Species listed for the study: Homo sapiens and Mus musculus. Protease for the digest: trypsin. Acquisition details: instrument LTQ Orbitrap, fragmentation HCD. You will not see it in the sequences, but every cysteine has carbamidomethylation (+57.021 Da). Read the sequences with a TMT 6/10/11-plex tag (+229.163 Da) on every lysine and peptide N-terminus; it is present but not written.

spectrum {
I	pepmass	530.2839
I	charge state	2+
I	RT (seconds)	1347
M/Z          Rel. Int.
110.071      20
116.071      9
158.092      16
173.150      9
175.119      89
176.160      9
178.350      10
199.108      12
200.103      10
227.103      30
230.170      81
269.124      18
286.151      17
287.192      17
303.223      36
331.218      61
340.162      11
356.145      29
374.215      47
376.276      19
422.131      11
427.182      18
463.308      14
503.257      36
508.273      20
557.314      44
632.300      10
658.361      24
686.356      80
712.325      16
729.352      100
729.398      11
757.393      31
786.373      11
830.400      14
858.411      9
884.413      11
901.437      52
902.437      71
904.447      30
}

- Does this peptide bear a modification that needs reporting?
  The answer is no.

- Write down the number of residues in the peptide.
  7 amino acid residues.

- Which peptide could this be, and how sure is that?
  * TPEEAQR, 99%

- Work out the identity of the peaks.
  y1-17	158.092
y1	175.119
internal PE-28	199.108
internal AQ	200.103
internal PE	227.103
tag ion	230.170
y2-17	286.151
a1	303.223
b1	331.218
internal PEE	356.145
y3	374.215
internal PEEA	427.182
y4	503.257
b3	557.314
y5	632.300
a4	658.361
b4	686.356
y6-17	712.325
y6	729.352
a5	729.398
b5	757.393

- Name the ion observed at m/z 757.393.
  The ion b5 accounts for m/z 757.393: the first 5 residues (TPEEA), charge 1+.

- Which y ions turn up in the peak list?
  y1, y3, y4, y5 and y6.

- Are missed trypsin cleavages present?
  Missed sites: 0.